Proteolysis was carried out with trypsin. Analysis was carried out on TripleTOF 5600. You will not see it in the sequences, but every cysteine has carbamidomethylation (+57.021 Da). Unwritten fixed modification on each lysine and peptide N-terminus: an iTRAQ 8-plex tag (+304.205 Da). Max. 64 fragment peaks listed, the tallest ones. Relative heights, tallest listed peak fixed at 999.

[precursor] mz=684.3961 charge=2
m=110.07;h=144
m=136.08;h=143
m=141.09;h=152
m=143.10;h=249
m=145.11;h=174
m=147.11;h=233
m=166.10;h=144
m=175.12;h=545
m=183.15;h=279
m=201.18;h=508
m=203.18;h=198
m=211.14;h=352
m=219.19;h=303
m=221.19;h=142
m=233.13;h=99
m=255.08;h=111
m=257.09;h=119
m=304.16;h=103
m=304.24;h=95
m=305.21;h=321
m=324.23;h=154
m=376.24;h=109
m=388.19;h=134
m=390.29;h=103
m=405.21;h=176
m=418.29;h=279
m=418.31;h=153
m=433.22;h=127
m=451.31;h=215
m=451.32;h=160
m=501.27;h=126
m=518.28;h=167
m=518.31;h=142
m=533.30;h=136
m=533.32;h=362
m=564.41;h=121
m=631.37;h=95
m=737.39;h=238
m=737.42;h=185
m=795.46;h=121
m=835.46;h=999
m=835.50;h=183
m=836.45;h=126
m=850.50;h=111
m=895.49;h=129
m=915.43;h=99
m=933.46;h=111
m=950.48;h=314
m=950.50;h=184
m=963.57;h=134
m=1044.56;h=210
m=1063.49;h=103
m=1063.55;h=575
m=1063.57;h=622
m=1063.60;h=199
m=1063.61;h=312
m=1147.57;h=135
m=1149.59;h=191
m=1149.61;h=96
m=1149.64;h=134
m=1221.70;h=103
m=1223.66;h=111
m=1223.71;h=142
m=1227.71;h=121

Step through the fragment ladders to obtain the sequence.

Converting the precursor at m/z 684.3961 (2+) to neutral mass gives 1366.778 Da.

y series from the C-terminal end, starting value H2O + H+ (19.018):
y1 175.12: +156.10 = R
y2 304.16: +129.04 = E
y3 405.21: +101.05 = T
y5 631.37: +226.16 = possibly L/I + L/I
y7 835.46: +204.09 = a mass that would fit F + G
y8 950.50: +115.04 = D
Last y ion to whole peptide (MH+): 417.28 = L/I with the terminal +304.21

b ladder, starting at 1.007 for a proton, read from the N-terminus:
b1 418.29: +417.28 = L/I with the terminal +304.21
b2 533.32: +115.03 = D
b4 737.42: +204.10 = a mass that would fit F + G
b5 850.50: +113.08 = L/I
b6 963.57: +113.07 = L/I
Taking water and the last b ion from MH+ leaves 386.20 = residues not identified by this step

These steps get as far as LD<gap 204.10>LLTER, leaving the gaps open. Any L could be I.

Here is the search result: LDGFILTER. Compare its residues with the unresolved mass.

204.10 Da is GF, whose residues add up to 204.090.
Calculated mass 1366.776 Da; observed 1366.778 Da.

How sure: 99%
Marked peaks: 175.12 = y1, 304.16 = y2, 388.19 = y3-17, 405.21 = y3, 418.29 = b1, 501.27 = y4-17, 533.32 = b2, 631.37 = y5, 737.42 = b4, 835.46 = y7, 850.50 = b5, 933.46 = y8-17, 950.50 = y8, 963.57 = b6